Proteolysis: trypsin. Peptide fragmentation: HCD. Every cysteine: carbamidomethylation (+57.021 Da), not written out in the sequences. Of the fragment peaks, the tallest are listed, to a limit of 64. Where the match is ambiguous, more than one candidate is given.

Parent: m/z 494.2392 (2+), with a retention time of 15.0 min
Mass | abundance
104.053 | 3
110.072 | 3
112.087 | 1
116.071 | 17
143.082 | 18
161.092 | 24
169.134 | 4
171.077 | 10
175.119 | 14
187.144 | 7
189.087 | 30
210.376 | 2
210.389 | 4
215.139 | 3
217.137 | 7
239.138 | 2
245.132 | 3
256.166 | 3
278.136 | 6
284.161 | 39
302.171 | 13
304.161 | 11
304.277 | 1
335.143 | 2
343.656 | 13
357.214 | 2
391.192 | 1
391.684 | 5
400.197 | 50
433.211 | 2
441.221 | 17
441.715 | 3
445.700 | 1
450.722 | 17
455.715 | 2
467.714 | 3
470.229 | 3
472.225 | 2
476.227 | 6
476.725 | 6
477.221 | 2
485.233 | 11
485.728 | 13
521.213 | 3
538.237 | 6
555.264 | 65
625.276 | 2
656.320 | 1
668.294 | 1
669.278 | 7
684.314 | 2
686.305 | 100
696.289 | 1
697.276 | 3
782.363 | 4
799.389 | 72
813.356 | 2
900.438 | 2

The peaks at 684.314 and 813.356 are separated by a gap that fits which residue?
Gap: 129.042 | Match: glutamate (E) | Residue mass: 129.043

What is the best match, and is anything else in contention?
1. STLMNHER (confidence 99%)

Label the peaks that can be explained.
- 686.305: y5
- 799.389: y6
- 555.264: y4
- 400.197: y6++
- 284.161: b3-H2O
- 189.087: b2
- 161.092: a2
- 441.221: y3
- 450.722: y7++
- 175.119: y1
- 343.656: y5++
- 302.171: b3
- 485.728: precursor-NH3++
- 485.233: precursor-H2O++
- 304.161: y2
- 171.077: b2-H2O
- 187.144: int. TL-CO
- 669.278: y5-NH3
- 217.137: int. LM-CO
- 538.237: y4-NH3
- 278.136: y4++
- 391.684: y6-NH3++
- 782.363: y6-NH3
- 215.139: int. TL
- 441.715: y7-H2O++
- 110.072: Imm-H
- 245.132: int. LM
- 104.053: Imm-M
- 684.314: b6
- 813.356: b7
- 900.438: y7
- 335.143: y5-NH3++
- 433.211: b4
- 656.320: a6
- 112.087: Imm-R-NH3
- 668.294: y5-H2O
- 391.192: y6-H2O++